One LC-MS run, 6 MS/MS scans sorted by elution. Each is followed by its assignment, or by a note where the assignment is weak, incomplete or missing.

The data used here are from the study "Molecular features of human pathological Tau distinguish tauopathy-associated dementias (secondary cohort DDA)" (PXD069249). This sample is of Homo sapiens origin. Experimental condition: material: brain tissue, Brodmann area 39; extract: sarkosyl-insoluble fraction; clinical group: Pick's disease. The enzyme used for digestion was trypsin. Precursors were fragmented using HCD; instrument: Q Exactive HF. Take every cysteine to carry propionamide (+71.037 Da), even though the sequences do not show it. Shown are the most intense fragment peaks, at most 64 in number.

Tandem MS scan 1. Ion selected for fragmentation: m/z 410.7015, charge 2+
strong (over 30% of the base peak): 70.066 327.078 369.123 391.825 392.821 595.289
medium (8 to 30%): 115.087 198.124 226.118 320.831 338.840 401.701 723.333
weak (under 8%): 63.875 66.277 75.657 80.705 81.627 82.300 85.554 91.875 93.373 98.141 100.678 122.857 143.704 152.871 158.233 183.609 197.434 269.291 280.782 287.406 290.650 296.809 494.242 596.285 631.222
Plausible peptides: {"GAPEGFSR": "unlikely"}
Peaks accounted for:
70.066: imm(P)
198.124: a_3
226.118: b_3
401.701: parent-H2O 2+
595.289: y_5

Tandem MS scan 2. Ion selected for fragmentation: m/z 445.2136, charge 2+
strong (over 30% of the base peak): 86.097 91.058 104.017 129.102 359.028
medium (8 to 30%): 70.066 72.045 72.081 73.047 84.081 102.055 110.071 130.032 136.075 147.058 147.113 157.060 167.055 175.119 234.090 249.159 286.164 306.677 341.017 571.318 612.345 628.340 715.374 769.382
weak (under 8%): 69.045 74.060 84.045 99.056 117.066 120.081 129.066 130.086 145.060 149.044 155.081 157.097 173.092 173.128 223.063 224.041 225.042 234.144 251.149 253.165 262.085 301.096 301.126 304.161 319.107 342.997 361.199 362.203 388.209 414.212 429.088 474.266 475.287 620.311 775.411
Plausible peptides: {"CSGPGLER": "confident"}
Precursor mass error: +0.3 ppm
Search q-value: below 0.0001
Peaks accounted for:
70.066: imm(P)
84.045: imm(E-H2O)
86.097: imm(L/I)
102.055: imm(E)
147.058: a_1
175.119: y_1
234.090: a_2
262.085: b_2
286.164: y_5 2+
301.096: b_3-H2O
304.161: y_2
319.107: b_3
474.266: y_4
571.318: y_5
628.340: y_6
715.374: y_7

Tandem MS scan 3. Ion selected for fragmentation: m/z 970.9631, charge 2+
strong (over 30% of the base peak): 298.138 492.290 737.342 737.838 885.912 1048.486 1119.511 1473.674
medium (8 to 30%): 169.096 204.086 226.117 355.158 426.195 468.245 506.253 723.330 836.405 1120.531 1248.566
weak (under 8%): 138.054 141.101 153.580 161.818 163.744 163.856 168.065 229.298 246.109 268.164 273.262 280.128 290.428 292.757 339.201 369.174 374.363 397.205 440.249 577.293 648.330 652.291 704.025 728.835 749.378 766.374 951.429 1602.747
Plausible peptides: {"VAPAEPQEAPDSTAAGGSASK": "confident"}
Precursor mass error: -0.3 ppm
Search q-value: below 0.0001
Peaks accounted for:
141.101: internal AP-CO
169.096: internal AP
226.117: internal PQ
246.109: internal SAS
268.164: b_3
280.128: internal PAE-H2O
298.138: internal PAE
339.201: b_4
355.158: internal EPQ
369.174: internal APAE
426.195: internal AEPQ
440.249: a_5
468.245: b_5
506.253: y_6
577.293: y_7
648.330: y_8
652.291: internal PAEPQE
728.835: y_16-NH3 2+
737.342: y_16 2+
737.838: y_16 2+ isotope
749.378: y_9
836.405: y_10
885.912: y_19 2+
951.429: y_11
1048.486: y_12
1119.511: y_13
1248.566: y_14
1473.674: y_16

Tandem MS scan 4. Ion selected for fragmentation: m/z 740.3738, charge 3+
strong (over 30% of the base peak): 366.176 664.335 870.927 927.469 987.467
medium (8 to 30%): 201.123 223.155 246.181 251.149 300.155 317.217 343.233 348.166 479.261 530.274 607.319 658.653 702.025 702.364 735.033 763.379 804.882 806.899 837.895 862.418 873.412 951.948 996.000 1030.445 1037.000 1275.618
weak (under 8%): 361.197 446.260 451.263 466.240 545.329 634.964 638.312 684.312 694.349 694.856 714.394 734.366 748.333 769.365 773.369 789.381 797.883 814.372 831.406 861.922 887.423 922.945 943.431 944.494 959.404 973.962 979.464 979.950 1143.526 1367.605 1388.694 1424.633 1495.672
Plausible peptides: {"DLHIQSHISENRDEVEAVK": "confident"}
Precursor mass error: +0.8 ppm
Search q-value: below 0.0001
Peaks accounted for:
201.123: a_2
223.155: internal LH-CO
246.181: y_2
251.149: internal LH
300.155: internal VEA
317.217: y_3
348.166: b_3-H2O
366.176: b_3
446.260: y_4
451.263: a_4
466.240: internal HIQS
479.261: b_4
530.274: y_9 2+
545.329: y_5
607.319: b_5
638.312: y_11 2+
664.335: y_17 3+
694.349: b_6
694.856: y_12 2+
702.025: y_18 3+
702.364: y_18 3+ isotope
734.366: parent-H2O 3+
763.379: y_13 2+
773.369: b_13 2+
806.899: y_14 2+
831.406: b_7
837.895: b_14 2+
861.922: y_15-H2O 2+
862.418: y_15-NH3 2+
870.927: y_15 2+
887.423: b_15 2+
927.469: y_16 2+
943.431: b_16-NH3 2+
944.494: b_8
951.948: b_16 2+
987.467: b_17 2+
996.000: y_17 2+
1037.000: b_18 2+
1275.618: y_11
1388.694: y_12

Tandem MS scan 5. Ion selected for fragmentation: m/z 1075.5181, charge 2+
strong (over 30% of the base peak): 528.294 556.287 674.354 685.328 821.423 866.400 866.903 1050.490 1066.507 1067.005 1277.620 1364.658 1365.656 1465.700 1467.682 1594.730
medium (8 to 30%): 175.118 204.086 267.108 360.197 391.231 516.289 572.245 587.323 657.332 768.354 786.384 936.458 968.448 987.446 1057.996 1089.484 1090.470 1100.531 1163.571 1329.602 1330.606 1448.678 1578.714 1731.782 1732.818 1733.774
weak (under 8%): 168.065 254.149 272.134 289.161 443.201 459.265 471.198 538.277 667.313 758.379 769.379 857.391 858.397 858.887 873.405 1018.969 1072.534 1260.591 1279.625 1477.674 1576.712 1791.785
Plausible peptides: {"LTGFHETSNINDFSAGVANR": "confident"}
Precursor mass error: +1.3 ppm
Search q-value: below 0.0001
Peaks accounted for:
175.118: y_1
254.149: b_3-H2O
267.108: internal HE
272.134: y_2-NH3
289.161: y_2
360.197: y_3
443.201: internal TGFH
459.265: y_4
471.198: internal GFHE
516.289: y_5
528.294: a_5
538.277: b_5-H2O
556.287: b_5
587.323: y_6
657.332: y_7-NH3
667.313: b_6-H2O
674.354: y_7
685.328: b_6
758.379: a_7
768.354: b_7-H2O
786.384: b_7
821.423: y_8
857.391: y_16-H2O 2+
866.400: y_16 2+
866.903: y_16 2+ isotope
873.405: b_8
936.458: y_9
968.448: y_18 2+
987.446: b_9
1018.969: y_19 2+
1050.490: y_10
1066.507: parent-H2O 2+
1067.005: parent-NH3 2+
1072.534: a_10
1100.531: b_10
1163.571: y_11
1260.591: y_12-NH3
1277.620: y_12
1329.602: b_12
1330.606: b_12 isotope
1364.658: y_13
1365.656: y_13 isotope
1448.678: y_14-NH3
1465.700: y_14
1576.712: y_15-H2O
1594.730: y_15
1731.782: y_16

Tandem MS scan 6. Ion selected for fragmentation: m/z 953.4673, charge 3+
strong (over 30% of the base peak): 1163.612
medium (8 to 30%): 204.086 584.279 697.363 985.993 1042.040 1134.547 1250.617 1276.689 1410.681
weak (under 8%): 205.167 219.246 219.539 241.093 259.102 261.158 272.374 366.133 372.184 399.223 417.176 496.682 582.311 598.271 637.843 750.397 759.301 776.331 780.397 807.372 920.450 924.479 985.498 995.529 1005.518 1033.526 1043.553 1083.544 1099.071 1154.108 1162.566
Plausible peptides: {"GSNTCELIFEDCKIPAANILGHENK": "probable"}
Precursor mass error: +2.2 ppm
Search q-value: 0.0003
Peaks accounted for:
241.093: b_3-H2O
259.102: b_3
261.158: y_2
372.184: y_3-H2O
582.311: y_11 2+
584.279: y_5
697.363: y_6
759.301: b_7-NH3
776.331: b_7
924.479: y_8
985.498: y_17 2+
995.529: y_9
1033.526: y_18-NH3 2+
1042.040: y_18 2+
1154.108: y_20-H2O 2+
1163.612: y_11
1276.689: y_12